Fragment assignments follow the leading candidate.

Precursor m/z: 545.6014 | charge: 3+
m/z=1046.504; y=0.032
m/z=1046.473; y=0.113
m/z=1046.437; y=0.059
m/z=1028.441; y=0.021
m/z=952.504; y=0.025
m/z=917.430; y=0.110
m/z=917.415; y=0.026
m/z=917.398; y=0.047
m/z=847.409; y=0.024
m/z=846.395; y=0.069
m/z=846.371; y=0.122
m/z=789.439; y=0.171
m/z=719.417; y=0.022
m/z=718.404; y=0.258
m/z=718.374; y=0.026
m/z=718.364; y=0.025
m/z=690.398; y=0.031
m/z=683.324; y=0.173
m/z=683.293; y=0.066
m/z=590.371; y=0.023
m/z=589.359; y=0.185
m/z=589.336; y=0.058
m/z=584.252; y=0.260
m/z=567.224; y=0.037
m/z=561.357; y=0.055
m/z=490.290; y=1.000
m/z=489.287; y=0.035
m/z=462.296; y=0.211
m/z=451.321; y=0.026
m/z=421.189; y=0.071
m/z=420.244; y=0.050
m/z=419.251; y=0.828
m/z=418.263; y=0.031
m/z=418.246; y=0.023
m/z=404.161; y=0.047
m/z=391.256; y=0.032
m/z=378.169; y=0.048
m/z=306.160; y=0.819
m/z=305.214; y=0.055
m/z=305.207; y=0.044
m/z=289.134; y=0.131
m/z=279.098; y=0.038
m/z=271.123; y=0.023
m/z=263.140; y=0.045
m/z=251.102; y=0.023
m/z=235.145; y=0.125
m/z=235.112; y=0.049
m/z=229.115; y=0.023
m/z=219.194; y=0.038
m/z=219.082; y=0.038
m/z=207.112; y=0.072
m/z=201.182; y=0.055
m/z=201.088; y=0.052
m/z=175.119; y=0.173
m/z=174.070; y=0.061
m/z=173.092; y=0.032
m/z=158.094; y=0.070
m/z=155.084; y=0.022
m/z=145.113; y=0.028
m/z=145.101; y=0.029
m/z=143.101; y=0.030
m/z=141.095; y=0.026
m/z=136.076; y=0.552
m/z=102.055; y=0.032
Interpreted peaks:
175.119  y1
306.160  y2
421.189  y3
584.252  y4
683.324  y5
846.371  y6
917.415  y7
1046.473  y8
419.251  b1
490.290  b2
589.359  b3
718.404  b4
789.439  b5
952.504  b6
158.094  y1-NH3
289.134  y2-NH3
404.161  y3-NH3
567.224  y4-NH3
1028.441  y8-H2O
391.256  a1
462.296  a2
561.357  a3
690.398  a4
173.092  internal-EA-CO
201.088  internal-EA
207.112  internal-AY-CO
229.115  internal-VE
235.112  internal-AY
235.145  internal-YV-CO
251.102  internal-YD-CO
263.140  internal-YV
279.098  internal-YD
378.169  internal-VYD
102.055  imm E
136.076  imm Y
305.214  intact tag
590.371  b3 13C
719.417  b4 13C
What it could be: {"(itraq8)-NAVEAYVYDMR": 0.99}
Calculated monoisotopic mass: 1633.8077 Da
Precursor mass error: -15.5 ppm
Explained intensity: 85%
Cleavages seen: 10 of 10
Protein: Uncharacterized protein (Ahy_A07g037359, A0A445CIH8)

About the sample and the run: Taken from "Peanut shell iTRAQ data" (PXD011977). Taxonomy: Arachis hypogaea. Sample details: run type: fraction series; material: shell; extract: high-pH reversed-phase peptide fraction; itraq channels: mixed treatment conditions. The digest was prepared with trypsin. For these measurements the instrument was TripleTOF 5600.